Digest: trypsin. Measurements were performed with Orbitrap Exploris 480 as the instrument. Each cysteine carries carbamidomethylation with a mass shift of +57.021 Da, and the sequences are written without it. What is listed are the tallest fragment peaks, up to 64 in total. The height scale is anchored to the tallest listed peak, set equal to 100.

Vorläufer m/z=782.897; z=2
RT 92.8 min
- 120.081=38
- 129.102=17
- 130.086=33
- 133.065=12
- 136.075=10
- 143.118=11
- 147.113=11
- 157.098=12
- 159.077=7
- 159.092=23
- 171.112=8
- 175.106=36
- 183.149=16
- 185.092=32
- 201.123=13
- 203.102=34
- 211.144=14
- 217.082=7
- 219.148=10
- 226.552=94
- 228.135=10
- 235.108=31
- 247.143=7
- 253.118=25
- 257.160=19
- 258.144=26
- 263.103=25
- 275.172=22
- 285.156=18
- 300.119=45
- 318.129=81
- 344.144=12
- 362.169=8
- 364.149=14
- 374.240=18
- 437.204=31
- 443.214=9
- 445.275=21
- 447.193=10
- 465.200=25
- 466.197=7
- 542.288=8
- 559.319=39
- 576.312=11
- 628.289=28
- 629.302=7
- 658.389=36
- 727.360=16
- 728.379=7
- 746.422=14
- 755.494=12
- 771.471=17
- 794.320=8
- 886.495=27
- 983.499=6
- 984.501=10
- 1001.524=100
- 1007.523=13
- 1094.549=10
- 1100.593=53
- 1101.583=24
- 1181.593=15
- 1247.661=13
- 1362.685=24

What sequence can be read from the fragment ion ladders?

Precursor m/z = 782.897, charge = 2+, neutral mass = 1563.779 Da.

The y series goes from the C-terminus, and its starting value is water plus a proton (19.018):
y1 147.113: +128.095 = K
y2 275.172: +128.059 = Q
y3 374.240: +99.068 = V
y4 445.275: +71.035 = A
y5 559.319: +114.044 = N
y6 658.389: +99.070 = V
y7 771.471: +113.082 = L/I
y8 886.495: +115.024 = D
y9 1001.524: +115.029 = D
y10 1100.593: +99.069 = V
y11 1247.661: +147.068 = F
y12 1362.685: +115.024 = D
Step from the last y ion to MH+: 202.10 = tentatively T + T

b series, read from the N-terminus, starting from a proton (1.007):
b2 203.102: +202.095 = a gap that may be A + M, or T + T (this step gives no order)
b3 318.129: +115.027 = D
b4 465.200: +147.071 = F
b 794.320: +329.120 = a gap that this step does not resolve

That gives [202.095]DFVDDLVNAVQK; these steps do not settle the rest. I and L are not distinguished.

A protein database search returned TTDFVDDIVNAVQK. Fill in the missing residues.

202.095 = TT (calculated 202.095)
Whole peptide: calculated 1563.778 Da, measured 1563.779.

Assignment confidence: 99%
Fragment assignments:
Imm-F: 120.081
y1-H2O: 129.102
y1-NH3: 130.086
int(AV-CO): 143.118
y1: 147.113
int(AV): 171.112
a2: 175.106
b2-H2O: 185.092
b2: 203.102
int(TD): 217.082
int(FV-CO): 219.148
int(VQ): 228.135
int(DF-CO): 235.108
int(FV): 247.143
y2-H2O: 257.160
y2-NH3: 258.144
int(DF): 263.103
y2: 275.172
int(VNA): 285.156
b3-H2O: 300.119
b3: 318.129
int(DDI): 344.144
int(DFV): 362.169
int(TDF): 364.149
y3: 374.240
a4: 437.204
int(VDDI): 443.214
y4: 445.275
b4: 465.200
y5-NH3: 542.288
y5: 559.319
y6: 658.389
y7: 771.471
b7: 794.320
y8: 886.495
y9-NH3: 984.501
y9: 1001.524
y10: 1100.593
y11: 1247.661
y12: 1362.685